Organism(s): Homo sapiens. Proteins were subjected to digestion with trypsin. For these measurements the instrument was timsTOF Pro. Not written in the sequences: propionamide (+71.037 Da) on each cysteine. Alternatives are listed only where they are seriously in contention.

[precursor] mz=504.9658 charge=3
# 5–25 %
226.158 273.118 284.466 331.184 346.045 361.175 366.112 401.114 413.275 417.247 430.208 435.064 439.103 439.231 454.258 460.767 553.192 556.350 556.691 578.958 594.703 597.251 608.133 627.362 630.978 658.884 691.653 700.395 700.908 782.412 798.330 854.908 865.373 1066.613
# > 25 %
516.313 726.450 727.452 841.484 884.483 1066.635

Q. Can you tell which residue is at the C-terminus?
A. Residue: arginine (R).

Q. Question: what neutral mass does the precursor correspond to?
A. 1511.876 Da, from (m/z − 1.00728) × 3.

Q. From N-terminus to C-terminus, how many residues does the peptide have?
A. Its length is 13 residues.

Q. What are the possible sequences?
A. ISFVPKDPIDLLR
P(correct): 99%

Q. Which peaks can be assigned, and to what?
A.
| m/z | ion |
|---|---|
| 516.313 | y4 |
| 726.450 | y6 |
| 841.484 | y7 |
| 1066.635 | y9 |
| 700.395 | y12++ |
| 884.483 | b8 |

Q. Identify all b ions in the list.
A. b8.

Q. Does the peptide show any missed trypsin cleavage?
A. Cleavage was missed after K6, for a total of 1.

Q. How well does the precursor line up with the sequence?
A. The deviation from the calculated m/z of 504.9643 is +2.9 ppm.

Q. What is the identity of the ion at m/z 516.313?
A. The ion observed at m/z 516.313 is y4. It represents the last 4 residues (DLLR), charge 1+.